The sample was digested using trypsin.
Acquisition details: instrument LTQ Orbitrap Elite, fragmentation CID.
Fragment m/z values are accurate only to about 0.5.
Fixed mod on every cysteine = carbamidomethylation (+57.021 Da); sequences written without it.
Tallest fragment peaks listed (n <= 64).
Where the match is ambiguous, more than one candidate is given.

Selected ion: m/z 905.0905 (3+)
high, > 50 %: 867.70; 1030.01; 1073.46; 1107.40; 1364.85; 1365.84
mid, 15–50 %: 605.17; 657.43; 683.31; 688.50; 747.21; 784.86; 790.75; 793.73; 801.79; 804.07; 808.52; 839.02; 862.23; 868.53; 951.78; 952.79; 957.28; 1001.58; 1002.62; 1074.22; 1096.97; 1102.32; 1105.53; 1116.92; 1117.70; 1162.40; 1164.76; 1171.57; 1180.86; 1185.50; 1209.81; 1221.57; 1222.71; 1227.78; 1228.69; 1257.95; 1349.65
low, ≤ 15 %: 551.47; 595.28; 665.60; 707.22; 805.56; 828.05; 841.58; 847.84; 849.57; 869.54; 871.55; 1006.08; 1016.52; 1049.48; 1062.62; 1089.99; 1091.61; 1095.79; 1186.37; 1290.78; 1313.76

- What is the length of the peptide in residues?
  28 amino acid residues.

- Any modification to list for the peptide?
  No modifications to list.

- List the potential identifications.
  LSGSHSSGSSGYGGKPSTQASSSDMIIK
Confidence in the match: very high

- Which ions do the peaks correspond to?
  y6-H2O (688.50); y14^2 (747.21); y24^3 (790.75); y16^2 (804.07); y27^3 (867.70); y9 (951.78); y9 isotope (952.79); y10-NH3 (1062.62); y22^2 (1073.46); b24^2 (1105.53); b12 (1107.40); y23^2 (1116.92); b13 (1164.76); y11 (1180.86); y24^2 (1185.50); b14 (1221.57); b14 isotope (1222.71); b26^2 (1227.78); b15 (1349.65); y13 (1364.85); y13 isotope (1365.84)